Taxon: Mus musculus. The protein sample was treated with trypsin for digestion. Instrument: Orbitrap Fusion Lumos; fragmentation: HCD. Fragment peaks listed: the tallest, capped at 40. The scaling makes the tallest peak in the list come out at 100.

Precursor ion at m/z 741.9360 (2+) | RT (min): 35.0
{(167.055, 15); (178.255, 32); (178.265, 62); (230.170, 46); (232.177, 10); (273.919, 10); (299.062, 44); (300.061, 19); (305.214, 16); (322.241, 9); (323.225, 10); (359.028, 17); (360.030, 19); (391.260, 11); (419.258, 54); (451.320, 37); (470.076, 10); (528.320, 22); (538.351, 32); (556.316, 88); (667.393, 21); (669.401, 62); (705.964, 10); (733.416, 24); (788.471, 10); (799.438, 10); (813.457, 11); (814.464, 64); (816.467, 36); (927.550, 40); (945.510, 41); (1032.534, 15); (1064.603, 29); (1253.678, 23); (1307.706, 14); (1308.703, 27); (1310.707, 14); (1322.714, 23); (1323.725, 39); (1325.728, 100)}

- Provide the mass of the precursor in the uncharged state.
  M = (m/z − 1.00728) × 2 = 1481.857 Da.

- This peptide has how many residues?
  A total of 7 residues.

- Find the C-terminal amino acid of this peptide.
  Lysine [K].

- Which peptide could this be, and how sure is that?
  [+304.2071]-NHLFESK[+304.2071] (prob. 99%)

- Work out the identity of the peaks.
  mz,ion
556.32,b2
814.46,y4
669.40,b3
419.26,b1
945.51,b5
927.55,y5
451.32,y1
816.47,b4
538.35,y2
1064.60,y6
733.42,precursor-NH3++
528.32,a2
667.39,y3
305.21,whole tag
1032.53,b6
391.26,a1
788.47,a4
799.44,b4-NH3

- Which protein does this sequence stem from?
  Peptidyl-prolyl cis-trans isomerase FKBP3 (Fkbp3, Q62446), residues 64 to 70.

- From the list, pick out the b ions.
  b1, b2, b3, b4, b5 and b6.